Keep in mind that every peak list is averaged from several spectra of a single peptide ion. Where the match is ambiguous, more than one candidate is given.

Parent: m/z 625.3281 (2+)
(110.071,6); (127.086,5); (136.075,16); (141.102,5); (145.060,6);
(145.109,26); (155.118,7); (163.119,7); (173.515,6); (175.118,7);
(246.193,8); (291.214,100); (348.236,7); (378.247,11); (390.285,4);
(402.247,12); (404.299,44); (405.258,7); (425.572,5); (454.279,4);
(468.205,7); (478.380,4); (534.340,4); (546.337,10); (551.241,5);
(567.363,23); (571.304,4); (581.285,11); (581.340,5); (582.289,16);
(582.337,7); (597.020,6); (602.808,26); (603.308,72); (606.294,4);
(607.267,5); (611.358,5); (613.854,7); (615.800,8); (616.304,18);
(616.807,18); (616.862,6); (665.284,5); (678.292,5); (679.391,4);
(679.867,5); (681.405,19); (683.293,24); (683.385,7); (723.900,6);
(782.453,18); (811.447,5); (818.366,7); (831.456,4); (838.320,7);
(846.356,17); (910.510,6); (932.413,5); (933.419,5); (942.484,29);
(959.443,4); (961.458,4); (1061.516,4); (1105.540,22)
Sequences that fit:
1. (itraq4)-YC(cam)TNYLK(itraq4) (prob. 99%)
Modifications: an iTRAQ 4-plex tag on the N-terminus, carbamidomethylation on C2 and an iTRAQ 4-plex tag on K7
Bonds covered: 6 of 6
Order not fixed by the main ion series: none
Identified fragments:
mz,ion
136.075,immonium Y
145.109,cleaved tag
291.214,y1+
404.299,y2+
468.205,b2+
551.241,b3-H2O+
567.363,y3+
665.284,b4-H2O+
681.405,y4+
683.293,b4+
782.453,y5+
818.366,a5+
846.356,b5+
942.484,y6+
959.443,b6+

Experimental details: Source species: Plasmodium falciparum. The technique used to fragment the peptides was HCD.